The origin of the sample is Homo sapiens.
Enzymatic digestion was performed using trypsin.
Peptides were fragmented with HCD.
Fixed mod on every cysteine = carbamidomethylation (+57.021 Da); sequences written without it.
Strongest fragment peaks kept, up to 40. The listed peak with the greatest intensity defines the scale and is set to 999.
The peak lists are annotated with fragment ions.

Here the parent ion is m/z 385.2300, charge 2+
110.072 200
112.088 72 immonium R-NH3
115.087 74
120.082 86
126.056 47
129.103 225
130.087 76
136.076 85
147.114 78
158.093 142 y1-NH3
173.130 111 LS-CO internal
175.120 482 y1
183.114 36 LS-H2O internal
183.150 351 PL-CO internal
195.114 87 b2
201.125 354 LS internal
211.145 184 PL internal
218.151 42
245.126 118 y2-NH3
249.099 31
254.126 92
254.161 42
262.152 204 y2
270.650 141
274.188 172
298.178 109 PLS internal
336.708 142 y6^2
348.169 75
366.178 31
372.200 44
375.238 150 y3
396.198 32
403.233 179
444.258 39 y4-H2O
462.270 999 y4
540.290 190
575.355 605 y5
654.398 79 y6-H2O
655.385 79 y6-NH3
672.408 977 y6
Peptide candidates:
- PPLSLSR: 90%
Formula: C34H60N10O10; Calculated monoisotopic mass: 768.4494 Da; Precursor error: -5.1 ppm; Backbone bonds with an ion: 6 of 6